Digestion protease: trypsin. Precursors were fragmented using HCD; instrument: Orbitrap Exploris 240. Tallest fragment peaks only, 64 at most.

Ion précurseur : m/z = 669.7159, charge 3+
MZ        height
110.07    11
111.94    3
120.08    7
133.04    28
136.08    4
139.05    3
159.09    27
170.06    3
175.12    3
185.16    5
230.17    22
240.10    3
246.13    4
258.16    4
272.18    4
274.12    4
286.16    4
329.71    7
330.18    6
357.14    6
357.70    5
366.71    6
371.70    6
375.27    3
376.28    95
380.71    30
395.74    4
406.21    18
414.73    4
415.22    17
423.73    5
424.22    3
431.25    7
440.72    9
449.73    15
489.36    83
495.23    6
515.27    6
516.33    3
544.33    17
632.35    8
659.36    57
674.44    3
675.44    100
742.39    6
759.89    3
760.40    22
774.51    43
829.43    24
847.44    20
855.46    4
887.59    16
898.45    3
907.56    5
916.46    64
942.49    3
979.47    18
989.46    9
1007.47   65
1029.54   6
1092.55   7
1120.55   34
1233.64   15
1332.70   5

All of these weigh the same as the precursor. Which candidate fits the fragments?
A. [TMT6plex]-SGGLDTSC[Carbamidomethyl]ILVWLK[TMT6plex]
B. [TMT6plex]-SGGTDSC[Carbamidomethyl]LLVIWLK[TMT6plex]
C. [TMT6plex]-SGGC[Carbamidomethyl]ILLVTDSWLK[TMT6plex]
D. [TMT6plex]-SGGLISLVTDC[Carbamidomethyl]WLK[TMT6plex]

[TMT6plex]-SGGLDTSC[Carbamidomethyl]ILVWLK[TMT6plex], listed as A. A count of matched b and y ions gives 14 for A, 8 for B, 5 for C and 7 for D.

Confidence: 0.99
Assigned peaks: 133.04 is imm C(cam), 159.09 is imm W, 230.17 is intact tag, 246.13 is internal C[Carbamidomethyl]I-CO, 258.16 is internal VW-CO, 274.12 is internal C[Carbamidomethyl]I, 286.16 is internal VW, 329.71 is y3-NH3²⁺, 376.28 is y1, 431.25 is b3, 489.36 is y2, 516.33 is a4, 544.33 is b4, 659.36 is b5, 675.44 is y3, 742.39 is b6-H2O, 760.40 is b6, 774.51 is y4, 829.43 is b7-H2O, 847.44 is b7, 887.59 is y5, 979.47 is a8, 989.46 is b8-H2O, 1007.47 is b8, 1092.55 is a9, 1120.55 is b9, 1233.64 is b10, 1332.70 is b11